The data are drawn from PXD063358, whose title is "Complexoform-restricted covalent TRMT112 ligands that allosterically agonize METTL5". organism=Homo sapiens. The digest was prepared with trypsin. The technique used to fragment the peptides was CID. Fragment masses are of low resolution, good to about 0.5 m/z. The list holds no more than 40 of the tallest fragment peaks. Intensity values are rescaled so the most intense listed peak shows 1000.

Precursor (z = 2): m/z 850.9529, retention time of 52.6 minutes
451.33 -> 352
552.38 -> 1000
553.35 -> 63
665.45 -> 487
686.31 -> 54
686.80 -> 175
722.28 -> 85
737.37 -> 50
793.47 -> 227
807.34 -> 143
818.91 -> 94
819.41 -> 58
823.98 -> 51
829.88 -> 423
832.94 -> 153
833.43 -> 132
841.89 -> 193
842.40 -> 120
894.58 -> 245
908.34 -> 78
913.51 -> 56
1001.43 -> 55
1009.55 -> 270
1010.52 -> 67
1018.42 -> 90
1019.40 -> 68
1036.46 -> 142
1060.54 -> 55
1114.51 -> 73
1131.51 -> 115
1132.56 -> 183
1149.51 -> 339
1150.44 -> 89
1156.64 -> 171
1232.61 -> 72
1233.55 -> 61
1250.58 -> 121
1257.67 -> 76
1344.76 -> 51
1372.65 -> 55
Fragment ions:
y1 451.33
y2 552.38
y3 665.45
y4 793.47
y5 894.58
y6 1009.55
y7 1156.64
y8 1257.67
y9 1344.76
y10²⁺ 737.37
b7 807.34
b8 908.34
b9 1036.46
b10 1149.51
b11 1250.58
b9-H2O 1018.42
b10-H2O 1131.51
b10-NH3 1132.56
b11-H2O 1232.61
precursor-H2O²⁺ 841.89
y2 isotope 553.35
y6 isotope 1010.52
b10 isotope 1150.44
Peptide: LNESTFDTQITK[+304.2071]
Confidence in the match: 0.99
Mods: a TMTpro tag on K12
Monoisotopic mass: 1699.8953 Da
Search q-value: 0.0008
Source protein: DNA-dependent protein kinase catalytic subunit (PRKDC, P78527)
Protein positions: 1858-1869
Taxon: Homo sapiens
Order not fixed by the main ion series: L1-N2